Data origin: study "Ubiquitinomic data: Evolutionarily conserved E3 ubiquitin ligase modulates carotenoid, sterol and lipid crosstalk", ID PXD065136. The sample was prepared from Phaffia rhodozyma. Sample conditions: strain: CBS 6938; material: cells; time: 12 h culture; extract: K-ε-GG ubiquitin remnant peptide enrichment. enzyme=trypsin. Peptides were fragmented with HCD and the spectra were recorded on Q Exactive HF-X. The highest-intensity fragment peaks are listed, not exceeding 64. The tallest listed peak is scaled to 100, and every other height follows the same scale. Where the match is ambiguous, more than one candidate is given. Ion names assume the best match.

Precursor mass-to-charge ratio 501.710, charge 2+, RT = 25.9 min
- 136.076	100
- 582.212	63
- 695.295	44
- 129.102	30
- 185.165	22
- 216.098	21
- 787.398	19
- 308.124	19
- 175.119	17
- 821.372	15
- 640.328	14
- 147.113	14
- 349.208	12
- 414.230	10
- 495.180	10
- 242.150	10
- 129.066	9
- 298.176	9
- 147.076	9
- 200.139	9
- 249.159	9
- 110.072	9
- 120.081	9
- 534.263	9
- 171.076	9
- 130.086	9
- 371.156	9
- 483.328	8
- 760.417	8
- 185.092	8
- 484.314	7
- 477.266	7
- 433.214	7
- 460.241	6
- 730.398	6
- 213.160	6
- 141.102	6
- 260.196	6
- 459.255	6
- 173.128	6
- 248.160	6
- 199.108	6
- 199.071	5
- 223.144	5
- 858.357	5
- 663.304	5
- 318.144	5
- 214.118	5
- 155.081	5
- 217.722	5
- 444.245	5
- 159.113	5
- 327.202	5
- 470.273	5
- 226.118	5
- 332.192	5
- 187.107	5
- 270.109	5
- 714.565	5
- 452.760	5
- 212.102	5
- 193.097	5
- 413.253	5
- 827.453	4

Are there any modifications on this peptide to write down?
The answer is yes: carbamidomethylation on C6 and carbamidomethylation on C7.

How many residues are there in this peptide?
A total of 8 residues.

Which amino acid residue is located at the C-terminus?
Residue: arginine (R).

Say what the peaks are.
y1 +R = 175.119, y3 +C(+57.02)C(+57.02) = 495.180, y4 +S = 582.212, y5 +L = 695.295, y6 +Y = 858.357, b3 +SGY = 308.124, imm Y = 136.076

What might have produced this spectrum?
SGYLSC(+57.02)C(+57.02)R, probability 0.98

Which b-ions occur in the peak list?
b3.

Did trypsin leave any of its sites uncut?
Missed cleavages: none.

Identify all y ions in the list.
y1, y3, y4, y5 and y6.

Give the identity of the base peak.
m/z: 136.076 | Ion: imm Y | Description: the immonium ion of tyrosine